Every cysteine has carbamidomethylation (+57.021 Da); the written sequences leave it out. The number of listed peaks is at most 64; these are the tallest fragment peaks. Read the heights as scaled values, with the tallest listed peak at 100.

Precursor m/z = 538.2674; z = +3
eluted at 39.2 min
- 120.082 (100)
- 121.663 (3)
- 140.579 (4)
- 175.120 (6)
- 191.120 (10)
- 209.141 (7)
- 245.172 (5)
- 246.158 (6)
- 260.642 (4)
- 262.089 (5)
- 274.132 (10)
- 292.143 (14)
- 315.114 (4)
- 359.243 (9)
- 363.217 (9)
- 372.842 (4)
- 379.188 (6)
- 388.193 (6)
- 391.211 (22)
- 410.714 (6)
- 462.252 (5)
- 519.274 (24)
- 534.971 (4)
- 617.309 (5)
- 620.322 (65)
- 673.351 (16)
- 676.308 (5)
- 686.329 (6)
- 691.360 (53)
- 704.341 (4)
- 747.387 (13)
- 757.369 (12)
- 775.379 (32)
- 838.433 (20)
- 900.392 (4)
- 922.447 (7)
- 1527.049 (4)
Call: GPHVPESAFATCLAR
Match confidence: very strong
Modified residues: only the fixed ones
Calculated mass: 1611.7828 Da
Intensity explained: 88%
Bond coverage: 11 of 14
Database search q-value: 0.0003
Order taken from the database: G1-H3, P5-E6
What each peak is:
mz,ion
120.082,immonium F
175.120,y1
246.158,y2
262.089,int(TC)
274.132,b3-H2O
292.143,b3
359.243,y3
363.217,a4
379.188,b8-H2O^2
388.193,b8^2
391.211,b4
410.714,y7-H2O^2
519.274,y4
617.309,b6
620.322,y5
673.351,y6-H2O
686.329,b7-H2O
691.360,y6
704.341,b7
747.387,a8
757.369,b8-H2O
775.379,b8
838.433,y7
922.447,b9

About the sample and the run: Proteolytic enzyme: trypsin. The spectra come from Orbitrap Exploris 480, and fragmentation was by HCD.